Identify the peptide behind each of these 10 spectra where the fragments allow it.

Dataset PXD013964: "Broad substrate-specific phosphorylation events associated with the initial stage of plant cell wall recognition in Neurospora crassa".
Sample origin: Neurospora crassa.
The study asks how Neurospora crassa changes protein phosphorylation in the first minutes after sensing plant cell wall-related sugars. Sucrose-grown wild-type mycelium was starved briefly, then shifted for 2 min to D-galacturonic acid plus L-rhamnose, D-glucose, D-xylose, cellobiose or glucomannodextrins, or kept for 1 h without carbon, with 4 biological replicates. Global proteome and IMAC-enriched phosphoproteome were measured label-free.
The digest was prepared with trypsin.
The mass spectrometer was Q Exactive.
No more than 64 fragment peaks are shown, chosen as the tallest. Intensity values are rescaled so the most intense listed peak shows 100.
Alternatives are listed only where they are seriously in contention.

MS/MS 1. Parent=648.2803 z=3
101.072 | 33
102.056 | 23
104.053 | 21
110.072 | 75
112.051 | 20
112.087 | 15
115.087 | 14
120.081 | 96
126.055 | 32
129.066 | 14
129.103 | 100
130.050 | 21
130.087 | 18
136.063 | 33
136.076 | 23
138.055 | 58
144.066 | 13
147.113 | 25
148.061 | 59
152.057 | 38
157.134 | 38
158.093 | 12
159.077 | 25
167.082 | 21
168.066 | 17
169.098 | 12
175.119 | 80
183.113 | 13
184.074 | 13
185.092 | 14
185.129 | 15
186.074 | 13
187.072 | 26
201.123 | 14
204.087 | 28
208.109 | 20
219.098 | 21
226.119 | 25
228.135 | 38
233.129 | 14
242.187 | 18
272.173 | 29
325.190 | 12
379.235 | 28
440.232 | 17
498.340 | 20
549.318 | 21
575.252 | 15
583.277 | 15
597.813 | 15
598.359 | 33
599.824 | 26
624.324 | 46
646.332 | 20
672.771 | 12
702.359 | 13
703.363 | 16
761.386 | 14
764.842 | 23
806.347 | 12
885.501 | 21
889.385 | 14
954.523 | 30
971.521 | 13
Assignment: ETHSKLPYT[Phospho]TY[Phospho]VSTR, 45%; ETHSKLPY[Phospho]TTY[Phospho]VSTR, 10%; ETHSKLPYTTY[Phospho]VS[Phospho]TR, 5%; ETHSKLPYTT[Phospho]Y[Phospho]VSTR, 5%
Assigned peaks (first sequence): a1 = 102.056 | immonium H = 110.072 | immonium R-NH3 = 112.087 | immonium Y = 136.076 | y1-NH3 = 158.093 | y1 = 175.119 | y9-H3PO4²⁺ = 575.252 | b5 = 583.277 | y6 = 806.347 | y7-H3PO4 = 889.385

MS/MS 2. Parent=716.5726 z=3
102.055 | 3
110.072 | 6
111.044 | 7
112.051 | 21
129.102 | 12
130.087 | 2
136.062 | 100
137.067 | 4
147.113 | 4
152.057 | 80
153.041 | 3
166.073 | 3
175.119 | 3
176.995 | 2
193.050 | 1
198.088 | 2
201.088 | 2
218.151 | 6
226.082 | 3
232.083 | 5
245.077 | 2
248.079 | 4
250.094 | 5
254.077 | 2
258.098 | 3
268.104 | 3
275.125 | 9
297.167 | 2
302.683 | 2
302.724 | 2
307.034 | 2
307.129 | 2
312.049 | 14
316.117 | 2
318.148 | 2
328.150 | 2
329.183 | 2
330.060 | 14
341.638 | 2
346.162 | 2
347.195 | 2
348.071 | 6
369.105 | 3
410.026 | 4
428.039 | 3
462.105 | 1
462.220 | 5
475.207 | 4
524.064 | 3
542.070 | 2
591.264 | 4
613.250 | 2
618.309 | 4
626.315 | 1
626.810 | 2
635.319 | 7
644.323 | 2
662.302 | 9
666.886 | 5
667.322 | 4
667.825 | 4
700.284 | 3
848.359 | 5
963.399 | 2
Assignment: HHAES[Phospho]SSSS[Phospho]DDGEAEDEAK, 15%; HHAESS[Phospho]SSS[Phospho]DDGEAEDEAK, 10%; HHAESSSS[Phospho]S[Phospho]DDGEAEDEAK, 10%; HHAESSS[Phospho]SS[Phospho]DDGEAEDEAK, 10%
Assigned peaks (first sequence): immonium E = 102.055 | immonium H = 110.072 | y1-H2O = 129.102 | y1-NH3 = 130.087 | y1 = 147.113 | y2 = 218.151 | b2 = 275.125 | b3-H2O = 328.150 | y3-H2O = 329.183 | b3 = 346.162 | y3 = 347.195 | y4 = 462.220 | b4 = 475.207 | y5 = 591.264 | y6 = 662.302 | y8 = 848.359 | y9 = 963.399

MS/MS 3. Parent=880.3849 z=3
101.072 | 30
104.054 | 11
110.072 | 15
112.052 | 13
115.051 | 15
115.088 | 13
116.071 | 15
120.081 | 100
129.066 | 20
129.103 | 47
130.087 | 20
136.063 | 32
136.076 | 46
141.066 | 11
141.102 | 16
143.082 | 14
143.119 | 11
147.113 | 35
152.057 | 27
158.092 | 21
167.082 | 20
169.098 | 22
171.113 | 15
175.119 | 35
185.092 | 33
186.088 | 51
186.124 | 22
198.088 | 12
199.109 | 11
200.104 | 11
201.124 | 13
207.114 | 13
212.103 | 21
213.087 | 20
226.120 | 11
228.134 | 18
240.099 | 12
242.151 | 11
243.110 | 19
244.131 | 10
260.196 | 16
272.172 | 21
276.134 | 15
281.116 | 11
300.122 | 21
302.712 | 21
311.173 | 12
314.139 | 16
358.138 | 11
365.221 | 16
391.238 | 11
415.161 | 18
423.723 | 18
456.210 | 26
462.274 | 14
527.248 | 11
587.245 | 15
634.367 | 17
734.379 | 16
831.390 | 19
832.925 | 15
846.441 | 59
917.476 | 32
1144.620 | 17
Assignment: NAGDMS[Phospho]PTEQAAGGQGGLAPDTAAMLK, 85%
Assigned peaks: immonium Q = 101.072 | immonium M = 104.054 | y1-H2O = 129.103 | y1-NH3 = 130.087 | y1 = 147.113 | a2 = 158.092 | b2 = 186.088 | internal AAG = 200.104 | internal TAA-H2O = 226.120 | internal GGL = 228.134 | internal GLA = 242.151 | b3 = 243.110 | internal TAA = 244.131 | y2 = 260.196 | b4 = 358.138 | y3 = 391.238 | y8²⁺ = 423.723 | internal PTEQ = 456.210 | y4 = 462.274 | internal PTEQA = 527.248 | y6 = 634.367 | y8 = 846.441 | y9 = 917.476 | y12 = 1144.620

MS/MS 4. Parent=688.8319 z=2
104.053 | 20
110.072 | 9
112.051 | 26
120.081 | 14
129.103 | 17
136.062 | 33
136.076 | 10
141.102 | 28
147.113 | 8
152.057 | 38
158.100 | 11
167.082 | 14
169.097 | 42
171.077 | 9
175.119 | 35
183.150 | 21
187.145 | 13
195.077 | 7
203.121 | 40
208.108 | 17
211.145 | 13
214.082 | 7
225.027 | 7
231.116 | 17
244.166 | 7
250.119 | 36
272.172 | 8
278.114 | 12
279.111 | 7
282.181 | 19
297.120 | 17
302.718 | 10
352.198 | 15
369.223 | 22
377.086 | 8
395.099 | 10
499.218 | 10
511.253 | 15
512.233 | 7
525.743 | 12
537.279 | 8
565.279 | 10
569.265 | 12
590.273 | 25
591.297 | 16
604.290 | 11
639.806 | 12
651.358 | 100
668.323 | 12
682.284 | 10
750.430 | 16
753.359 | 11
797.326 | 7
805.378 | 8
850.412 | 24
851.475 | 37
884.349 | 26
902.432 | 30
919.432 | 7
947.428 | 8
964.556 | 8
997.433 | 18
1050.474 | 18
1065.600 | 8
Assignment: S[Phospho]GSTLTVPGQPPR, 75%; SGS[Phospho]TLTVPGQPPR, 25%
Assigned peaks (first sequence): y1 = 175.119 | b3-H3PO4 = 214.082 | b2 = 225.027 | y2 = 272.172 | y3-NH3 = 352.198 | y3 = 369.223 | b4-H2O = 395.099 | y5-NH3 = 537.279 | y6 = 651.358 | y7 = 750.430 | y8 = 851.475 | y9 = 964.556 | y10 = 1065.600

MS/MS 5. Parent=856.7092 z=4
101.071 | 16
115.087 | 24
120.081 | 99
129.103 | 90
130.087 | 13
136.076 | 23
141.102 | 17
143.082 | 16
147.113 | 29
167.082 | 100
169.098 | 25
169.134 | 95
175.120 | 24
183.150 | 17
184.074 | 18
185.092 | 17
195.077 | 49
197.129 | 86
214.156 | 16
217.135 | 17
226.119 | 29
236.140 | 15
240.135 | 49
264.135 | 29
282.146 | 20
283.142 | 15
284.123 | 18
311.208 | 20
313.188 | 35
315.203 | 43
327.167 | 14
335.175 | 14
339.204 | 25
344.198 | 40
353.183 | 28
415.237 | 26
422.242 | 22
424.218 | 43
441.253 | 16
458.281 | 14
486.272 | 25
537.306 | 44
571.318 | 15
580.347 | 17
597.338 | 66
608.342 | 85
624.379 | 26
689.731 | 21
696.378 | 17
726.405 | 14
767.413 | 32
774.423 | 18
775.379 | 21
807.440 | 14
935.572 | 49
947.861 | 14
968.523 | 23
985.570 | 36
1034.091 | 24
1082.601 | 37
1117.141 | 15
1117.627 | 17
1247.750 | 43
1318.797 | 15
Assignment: AAPVFPPSAALAPS[Phospho]PPQQNLAAPSKPLKPANPAK, 80%; AAPVFPPS[Phospho]AALAPSPPQQNLAAPSKPLKPANPAK, 5%
Assigned peaks (first sequence): immonium Q = 101.071 | a2 = 115.087 | immonium F = 120.081 | y1-H2O = 129.103 | y1-NH3 = 130.087 | b2 = 143.082 | y1 = 147.113 | b3 = 240.135 | internal PPS-H2O = 264.135 | internal PPS = 282.146 | internal PAN = 283.142 | a4 = 311.208 | internal PSK = 313.188 | y3 = 315.203 | internal PSAA = 327.167 | b4 = 339.204 | internal PVF = 344.198 | internal PPSA = 353.183 | internal APVF = 415.237 | internal PPSAA = 424.218 | internal PVFP = 441.253 | a5 = 458.281 | b5 = 486.272 | internal PPSAAL = 537.306 | y6 = 597.338 | y12²⁺ = 624.379 | y20³⁺ = 689.731 | b8 = 767.413 | y9 = 935.572 | y19²⁺ = 985.570 | y20²⁺ = 1034.091 | y22-H3PO4²⁺ = 1117.141 | y12 = 1247.750 | y13 = 1318.797

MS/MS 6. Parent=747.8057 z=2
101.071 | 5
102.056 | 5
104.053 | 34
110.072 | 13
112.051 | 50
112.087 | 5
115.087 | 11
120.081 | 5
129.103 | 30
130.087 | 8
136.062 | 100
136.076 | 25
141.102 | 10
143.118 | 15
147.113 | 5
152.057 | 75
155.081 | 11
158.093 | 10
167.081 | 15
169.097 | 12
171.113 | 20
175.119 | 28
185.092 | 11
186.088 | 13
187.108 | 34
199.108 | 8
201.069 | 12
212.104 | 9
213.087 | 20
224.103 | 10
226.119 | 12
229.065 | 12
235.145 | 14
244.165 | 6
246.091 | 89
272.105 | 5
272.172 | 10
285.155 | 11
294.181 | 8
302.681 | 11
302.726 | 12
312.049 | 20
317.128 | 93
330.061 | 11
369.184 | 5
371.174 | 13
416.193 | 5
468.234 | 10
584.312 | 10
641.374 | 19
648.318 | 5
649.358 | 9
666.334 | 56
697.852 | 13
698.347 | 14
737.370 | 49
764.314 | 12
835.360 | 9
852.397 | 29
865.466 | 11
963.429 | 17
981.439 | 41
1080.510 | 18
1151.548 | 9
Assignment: MNAVEDAPTSHS[Phospho]R, 50%; MNAVEDAPTS[Phospho]HSR, 45%
Assigned peaks (first sequence): immonium E = 102.056 | immonium M = 104.053 | immonium H = 110.072 | immonium R-NH3 = 112.087 | internal AP-CO = 141.102 | internal AV-CO = 143.118 | y1-NH3 = 158.093 | internal AP = 169.097 | internal AV = 171.113 | y1 = 175.119 | internal NA = 186.088 | internal PT = 199.108 | b2-NH3 = 229.065 | b2 = 246.091 | internal NAV = 285.155 | b3 = 317.128 | y7-H3PO4²⁺ = 369.184 | b4 = 416.193 | y4-H3PO4 = 468.234 | y6-H3PO4 = 666.334 | y7-H3PO4 = 737.370 | y6 = 764.314 | y7 = 835.360 | y8-H3PO4 = 852.397 | y9-H3PO4 = 981.439 | y10-H3PO4 = 1080.510 | y11-H3PO4 = 1151.548

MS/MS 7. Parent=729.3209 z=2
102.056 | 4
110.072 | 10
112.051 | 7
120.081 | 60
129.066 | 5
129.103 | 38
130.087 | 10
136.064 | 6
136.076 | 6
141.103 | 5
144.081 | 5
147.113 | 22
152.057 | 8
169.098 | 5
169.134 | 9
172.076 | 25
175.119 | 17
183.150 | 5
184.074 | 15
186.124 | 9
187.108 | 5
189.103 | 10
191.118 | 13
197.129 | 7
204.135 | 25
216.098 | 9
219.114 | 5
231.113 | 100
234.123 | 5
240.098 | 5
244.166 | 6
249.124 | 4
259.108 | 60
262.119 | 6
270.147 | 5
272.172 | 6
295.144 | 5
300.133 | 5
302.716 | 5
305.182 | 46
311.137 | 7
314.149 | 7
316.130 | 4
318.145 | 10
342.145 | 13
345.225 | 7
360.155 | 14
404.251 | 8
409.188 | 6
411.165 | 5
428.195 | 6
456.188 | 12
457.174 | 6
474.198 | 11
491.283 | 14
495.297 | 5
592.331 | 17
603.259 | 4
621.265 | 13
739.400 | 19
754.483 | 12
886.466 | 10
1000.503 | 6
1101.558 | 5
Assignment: [Acetyl]-S[Phospho]FTNFFTSVTGK, 95%
Assigned peaks: immonium F = 120.081 | y1-H2O = 129.103 | y1-NH3 = 130.087 | y1 = 147.113 | y2-H2O = 186.124 | y2-NH3 = 187.108 | y2 = 204.135 | internal TN = 216.098 | internal FT-H2O = 231.113 | internal NF-CO = 234.123 | internal FT = 249.124 | b2-H3PO4 = 259.108 | internal NF = 262.119 | internal FF = 295.144 | y3 = 305.182 | b3-H3PO4 = 360.155 | y4 = 404.251 | internal NFF = 409.188 | b4-H3PO4 = 474.198 | y5 = 491.283 | y6 = 592.331 | b5-H3PO4 = 621.265 | y7 = 739.400 | y8 = 886.466 | y9 = 1000.503 | y10 = 1101.558

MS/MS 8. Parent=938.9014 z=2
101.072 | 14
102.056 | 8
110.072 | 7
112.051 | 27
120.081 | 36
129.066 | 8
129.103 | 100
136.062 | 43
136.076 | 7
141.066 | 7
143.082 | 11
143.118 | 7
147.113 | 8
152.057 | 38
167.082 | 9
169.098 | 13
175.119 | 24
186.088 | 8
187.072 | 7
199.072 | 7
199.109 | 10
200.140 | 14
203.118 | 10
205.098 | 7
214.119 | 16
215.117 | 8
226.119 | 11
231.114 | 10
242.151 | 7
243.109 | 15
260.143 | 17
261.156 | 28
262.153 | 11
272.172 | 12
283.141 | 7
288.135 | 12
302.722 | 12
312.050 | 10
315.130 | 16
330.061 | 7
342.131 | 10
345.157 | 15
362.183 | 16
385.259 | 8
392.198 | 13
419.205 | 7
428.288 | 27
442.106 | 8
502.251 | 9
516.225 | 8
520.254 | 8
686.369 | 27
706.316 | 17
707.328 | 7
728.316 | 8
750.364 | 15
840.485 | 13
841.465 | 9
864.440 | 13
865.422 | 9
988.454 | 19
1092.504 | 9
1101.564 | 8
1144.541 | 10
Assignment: GAGGFGSTGVGS[Phospho]GVGEQMKN, 90%
Assigned peaks: a2 = 101.072 | immonium E = 102.056 | immonium F = 120.081 | b2 = 129.066 | b3 = 186.088 | b4 = 243.109 | y2 = 261.156 | y3 = 392.198 | b7-H2O = 516.225 | y4 = 520.254 | y6 = 706.316 | y10-H3PO4 = 988.454 | y12-H3PO4 = 1144.541

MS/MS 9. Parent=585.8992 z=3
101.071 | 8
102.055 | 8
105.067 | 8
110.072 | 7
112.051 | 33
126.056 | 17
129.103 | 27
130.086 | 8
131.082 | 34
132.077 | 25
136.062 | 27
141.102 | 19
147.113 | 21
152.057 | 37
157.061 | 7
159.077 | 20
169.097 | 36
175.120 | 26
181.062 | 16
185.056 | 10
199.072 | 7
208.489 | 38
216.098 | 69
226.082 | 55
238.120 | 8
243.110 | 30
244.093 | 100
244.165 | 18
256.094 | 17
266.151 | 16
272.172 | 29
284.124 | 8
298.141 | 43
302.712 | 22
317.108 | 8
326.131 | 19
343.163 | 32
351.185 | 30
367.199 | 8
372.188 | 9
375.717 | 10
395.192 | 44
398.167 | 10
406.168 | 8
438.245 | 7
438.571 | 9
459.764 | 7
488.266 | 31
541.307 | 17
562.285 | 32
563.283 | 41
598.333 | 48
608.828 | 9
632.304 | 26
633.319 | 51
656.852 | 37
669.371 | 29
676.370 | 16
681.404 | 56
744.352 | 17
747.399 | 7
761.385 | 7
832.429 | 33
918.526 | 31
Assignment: SASNTS[Phospho]LS[Phospho]SQASDNVK, 20%; SASNTS[Phospho]LSS[Phospho]QASDNVK, 10%; SAS[Phospho]NTSLS[Phospho]SQASDNVK, 10%; SASNT[Phospho]SLS[Phospho]SQASDNVK, 10%
Assigned peaks (first sequence): immonium Q = 101.071 | y1-H2O = 129.103 | y1-NH3 = 130.086 | a2 = 131.082 | y1 = 147.113 | b2 = 159.077 | y7-H2O²⁺ = 372.188 | y5 = 562.285 | y6 = 633.319 | y7-NH3 = 744.352 | y7 = 761.385

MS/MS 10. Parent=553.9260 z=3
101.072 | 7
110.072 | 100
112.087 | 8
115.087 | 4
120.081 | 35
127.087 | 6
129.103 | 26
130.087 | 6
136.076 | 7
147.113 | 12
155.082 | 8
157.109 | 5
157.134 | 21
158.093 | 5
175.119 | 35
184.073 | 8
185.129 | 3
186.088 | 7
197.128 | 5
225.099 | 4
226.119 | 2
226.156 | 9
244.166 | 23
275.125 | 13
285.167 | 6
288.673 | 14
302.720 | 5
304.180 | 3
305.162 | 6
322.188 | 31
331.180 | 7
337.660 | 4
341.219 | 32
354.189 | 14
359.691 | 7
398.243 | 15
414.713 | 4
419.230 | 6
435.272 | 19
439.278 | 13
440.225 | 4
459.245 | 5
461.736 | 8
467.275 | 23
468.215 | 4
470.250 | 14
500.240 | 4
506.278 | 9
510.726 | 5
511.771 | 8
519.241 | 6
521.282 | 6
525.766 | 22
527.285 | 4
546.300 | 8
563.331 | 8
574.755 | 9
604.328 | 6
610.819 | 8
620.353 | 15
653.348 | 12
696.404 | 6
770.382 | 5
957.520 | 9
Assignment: ALHHS[Phospho]VSNNGQIFR, 55%; ALHHSVS[Phospho]NNGQIFR, 35%
Assigned peaks (first sequence): immonium Q = 101.072 | immonium H = 110.072 | immonium R-NH3 = 112.087 | immonium F = 120.081 | y1-H2O = 157.109 | a2 = 157.134 | y1-NH3 = 158.093 | y1 = 175.119 | b2 = 185.129 | b3-H2O = 304.180 | y2-NH3 = 305.162 | b3 = 322.188 | b8-H3PO4²⁺ = 414.713 | y3 = 435.272 | b4 = 459.245 | b10-H3PO4²⁺ = 500.240 | y4-NH3 = 546.300 | y4 = 563.331 | y5 = 620.353